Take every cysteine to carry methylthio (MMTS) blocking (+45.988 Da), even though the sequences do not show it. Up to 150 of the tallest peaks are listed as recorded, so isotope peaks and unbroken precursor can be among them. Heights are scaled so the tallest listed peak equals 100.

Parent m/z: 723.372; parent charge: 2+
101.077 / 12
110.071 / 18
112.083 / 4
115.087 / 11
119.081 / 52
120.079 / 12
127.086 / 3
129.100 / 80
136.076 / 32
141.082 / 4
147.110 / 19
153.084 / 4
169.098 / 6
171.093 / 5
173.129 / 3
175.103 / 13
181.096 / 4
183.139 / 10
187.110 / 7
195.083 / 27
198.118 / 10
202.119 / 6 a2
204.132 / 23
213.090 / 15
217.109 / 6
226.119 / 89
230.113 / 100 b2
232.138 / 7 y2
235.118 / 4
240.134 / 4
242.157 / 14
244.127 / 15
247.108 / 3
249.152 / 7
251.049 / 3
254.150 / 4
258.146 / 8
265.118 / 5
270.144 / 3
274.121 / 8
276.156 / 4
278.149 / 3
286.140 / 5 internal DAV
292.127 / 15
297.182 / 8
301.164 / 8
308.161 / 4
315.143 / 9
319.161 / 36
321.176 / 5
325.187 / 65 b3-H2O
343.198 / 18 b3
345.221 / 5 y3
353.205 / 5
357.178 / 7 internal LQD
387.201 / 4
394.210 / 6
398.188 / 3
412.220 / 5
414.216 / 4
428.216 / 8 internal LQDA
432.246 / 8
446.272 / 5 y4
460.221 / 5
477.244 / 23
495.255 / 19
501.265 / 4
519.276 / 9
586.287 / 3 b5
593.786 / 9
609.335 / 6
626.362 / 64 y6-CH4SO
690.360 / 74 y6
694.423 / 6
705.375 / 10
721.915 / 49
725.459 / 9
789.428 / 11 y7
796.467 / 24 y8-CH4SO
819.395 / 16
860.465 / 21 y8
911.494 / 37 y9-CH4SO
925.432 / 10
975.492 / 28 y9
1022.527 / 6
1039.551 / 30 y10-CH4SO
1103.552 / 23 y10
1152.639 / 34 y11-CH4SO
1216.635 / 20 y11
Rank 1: TQLQDAVPM[Oxidation]TLGR - firm, 99%
PTMs: oxidation on M9
Share of listed intensity explained: 41%
Bonds covered: 9 of 12
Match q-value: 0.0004
From protein: Aspartate ammonia-lyase (aspA, A0A5T2CP69)
Position in protein: 187-199
Measured neutral mass: 1444.729 Da

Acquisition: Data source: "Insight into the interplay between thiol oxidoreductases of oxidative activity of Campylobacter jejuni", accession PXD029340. The sample material stems from Campylobacter jejuni subsp. jejuni 81116. Conditions of this sample: strain: 81116; genome: CP000814; material: cells; extract: periplasmic proteins (osmotic shock, TCA precipitation); medium: BHI with 5% fetal bovine serum; time: 16-18 h; setting: microaerobic, 37 °C. Proteins were digested with trypsin. Measured on Q Exactive.